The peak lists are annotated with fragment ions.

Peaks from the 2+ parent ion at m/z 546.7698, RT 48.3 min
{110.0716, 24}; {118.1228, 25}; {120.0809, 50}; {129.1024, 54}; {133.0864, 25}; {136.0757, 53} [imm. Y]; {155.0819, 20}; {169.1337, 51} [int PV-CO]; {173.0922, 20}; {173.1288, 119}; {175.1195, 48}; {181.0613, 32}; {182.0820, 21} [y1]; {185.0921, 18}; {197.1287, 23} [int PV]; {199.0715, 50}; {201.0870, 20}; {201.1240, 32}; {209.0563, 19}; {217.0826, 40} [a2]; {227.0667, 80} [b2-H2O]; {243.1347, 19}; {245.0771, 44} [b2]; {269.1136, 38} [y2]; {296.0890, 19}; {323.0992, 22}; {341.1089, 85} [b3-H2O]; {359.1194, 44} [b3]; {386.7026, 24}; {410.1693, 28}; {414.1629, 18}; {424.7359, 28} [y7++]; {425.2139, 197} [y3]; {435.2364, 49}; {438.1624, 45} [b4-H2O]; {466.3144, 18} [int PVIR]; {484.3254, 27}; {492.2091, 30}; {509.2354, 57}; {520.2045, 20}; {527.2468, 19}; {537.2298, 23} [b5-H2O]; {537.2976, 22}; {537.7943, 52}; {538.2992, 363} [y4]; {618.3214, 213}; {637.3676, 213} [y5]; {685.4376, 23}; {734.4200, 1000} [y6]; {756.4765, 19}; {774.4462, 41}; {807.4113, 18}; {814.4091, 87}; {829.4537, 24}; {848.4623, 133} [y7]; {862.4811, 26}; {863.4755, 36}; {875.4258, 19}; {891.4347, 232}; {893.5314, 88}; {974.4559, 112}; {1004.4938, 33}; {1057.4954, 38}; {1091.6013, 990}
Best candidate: EDNPVIRSY, high, 99%
Mods: none
Matched intensity: 46%
Backbone bonds with an ion: 7 of 8
Protein: Kinesin-like protein KIF13B (KIF13B, Q9NQT8)
Protein's organism: Homo sapiens
Order not fixed by the main ion series: E1-D2

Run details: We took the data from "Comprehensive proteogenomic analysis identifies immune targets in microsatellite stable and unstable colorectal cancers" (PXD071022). organism=Homo sapiens. Sample details: material: primary tumor tissue (colon); clinical group: colorectal adenocarcinoma; extract: HLA class I peptides (W6/32 immunoprecipitation). These are peptides measured without any protease digest. The instrument used was Orbitrap Ascend.